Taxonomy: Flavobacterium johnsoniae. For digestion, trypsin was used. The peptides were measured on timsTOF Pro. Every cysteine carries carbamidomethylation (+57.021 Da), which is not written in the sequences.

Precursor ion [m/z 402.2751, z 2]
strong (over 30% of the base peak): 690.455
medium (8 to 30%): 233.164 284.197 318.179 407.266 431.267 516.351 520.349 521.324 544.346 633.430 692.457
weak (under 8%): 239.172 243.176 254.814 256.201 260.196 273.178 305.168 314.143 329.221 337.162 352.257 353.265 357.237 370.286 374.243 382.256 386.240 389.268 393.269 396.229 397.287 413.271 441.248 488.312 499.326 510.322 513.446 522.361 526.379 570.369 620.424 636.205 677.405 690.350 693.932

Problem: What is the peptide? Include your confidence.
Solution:
* IGLLFLK (99%)

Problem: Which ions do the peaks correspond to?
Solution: 260.20 y2+, 407.27 y3+, 520.35 y4+, 633.43 y5+, 690.46 y6+, 284.20 b3+, 397.29 b4+, 544.35 b5+, 256.20 a3+, 516.35 a5+, 393.27 p-H2O++, 374.24 internal LLF, 431.27 internal GLLF